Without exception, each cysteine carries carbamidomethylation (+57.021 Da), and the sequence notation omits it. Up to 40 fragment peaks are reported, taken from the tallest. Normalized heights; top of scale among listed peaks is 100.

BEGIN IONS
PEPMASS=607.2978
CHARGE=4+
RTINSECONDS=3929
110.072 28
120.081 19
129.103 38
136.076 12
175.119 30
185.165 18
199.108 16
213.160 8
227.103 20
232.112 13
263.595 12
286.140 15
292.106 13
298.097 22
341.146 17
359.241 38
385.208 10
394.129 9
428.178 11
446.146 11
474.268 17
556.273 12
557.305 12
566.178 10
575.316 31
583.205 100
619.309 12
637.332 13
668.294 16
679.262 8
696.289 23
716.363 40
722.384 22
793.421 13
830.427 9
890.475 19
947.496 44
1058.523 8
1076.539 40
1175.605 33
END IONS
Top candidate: HCNNGIPENSKVEGPAFTDAIR
Posterior probability: 0.99
Molecular formula: C102H160N32O35S; Calculated monoisotopic mass: 2425.1445 Da; Share of listed intensity explained: 79%; Bond coverage: 14 of 21; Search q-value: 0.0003; Species: Mus musculus; Neutral mass: 2425.162 Da; Residues whose order the peaks leave open: H1-C2, P7-K11, A20-I21
Interpreted peaks: y(1) +R = 175.12, y(3) +AI = 359.24, y(4) +D = 474.27, y(5) +T = 575.32, y(6) +F = 722.38, y(7) +A = 793.42, y(8) +P = 890.48, y(9) +G = 947.50, y(10) +E = 1076.54, y(11) +V = 1175.61, b(2) +HC = 298.10, b(4)^2 +NN = 263.60, b(5) +G = 583.21, b(5)^2 = 292.11, b(6) +I = 696.29, y(5)-H2O = 557.31, y(10)-H2O = 1058.52, b(3)-H2O = 394.13, b(5)-NH3 = 566.18, b(6)-NH3 = 679.26, a(6) = 668.29, int PE-CO = 199.11, int PE = 227.10, int VEG = 286.14, int PEN = 341.15, int PENS = 428.18, int CNNG = 446.15, int PENSK = 556.27, immonium H = 110.07, immonium F = 120.08

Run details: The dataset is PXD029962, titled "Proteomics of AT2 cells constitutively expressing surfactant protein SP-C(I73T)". This one is from Mus musculus. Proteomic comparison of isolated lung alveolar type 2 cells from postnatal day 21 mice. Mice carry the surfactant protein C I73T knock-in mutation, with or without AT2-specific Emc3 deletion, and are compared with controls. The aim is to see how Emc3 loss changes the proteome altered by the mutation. Conditions of this sample: strain: C57BL/6J; material: isolated lung alveolar type 2 cells; genotype: wild type (WT/CreERT). Enzyme: trypsin. Fragmentation: HCD; instrument: Q Exactive HF.